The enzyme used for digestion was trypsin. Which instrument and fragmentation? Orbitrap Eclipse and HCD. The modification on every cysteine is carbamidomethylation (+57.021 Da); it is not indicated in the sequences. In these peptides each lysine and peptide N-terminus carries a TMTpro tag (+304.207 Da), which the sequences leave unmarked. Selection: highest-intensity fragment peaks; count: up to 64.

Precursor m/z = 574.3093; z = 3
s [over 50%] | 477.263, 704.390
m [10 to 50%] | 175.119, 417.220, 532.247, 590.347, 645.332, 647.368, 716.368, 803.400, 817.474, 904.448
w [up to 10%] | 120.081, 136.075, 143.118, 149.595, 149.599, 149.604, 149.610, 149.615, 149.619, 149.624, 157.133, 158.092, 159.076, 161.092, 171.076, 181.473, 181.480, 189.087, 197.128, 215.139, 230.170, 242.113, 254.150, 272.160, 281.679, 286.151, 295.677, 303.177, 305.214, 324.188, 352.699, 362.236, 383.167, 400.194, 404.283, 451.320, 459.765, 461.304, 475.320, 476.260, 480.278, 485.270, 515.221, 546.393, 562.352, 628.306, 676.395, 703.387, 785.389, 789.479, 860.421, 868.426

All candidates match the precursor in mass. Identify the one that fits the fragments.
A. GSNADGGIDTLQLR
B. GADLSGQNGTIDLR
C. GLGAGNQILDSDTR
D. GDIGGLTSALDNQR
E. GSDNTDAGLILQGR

Option: D; peptide: GDIGGLTSALDNQR. Count of matched b and y ions: 2 for A, 2 for B, 3 for C, 14 for D and 2 for E.

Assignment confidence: firm, 99%
Assigned peaks: y(1)-NH3 at 158.092 | internal SA at 159.076 | internal TS-CO at 161.092 | internal TS-H2O at 171.076 | y(1) at 175.119 | internal TS at 189.087 | internal LT-H2O at 197.128 | internal LT at 215.139 | internal GLT-H2O at 254.150 | internal GLT at 272.160 | y(2)-NH3 at 286.151 | y(2) at 303.177 | cleaved tag at 305.214 | b(1) at 362.236 | y(3)-NH3 at 400.194 | y(3) at 417.220 | b(2) at 477.263 | y(4)-NH3 at 515.221 | y(4) at 532.247 | a(3) at 562.352 | b(3) at 590.347 | y(5)-NH3 at 628.306 | y(5) at 645.332 | b(4) at 647.368 | a(5) at 676.395 | b(5) at 704.390 | y(6) at 716.368 | y(7)-H2O at 785.389 | a(6) at 789.479 | y(7) at 803.400 | b(6) at 817.474 | y(8) at 904.448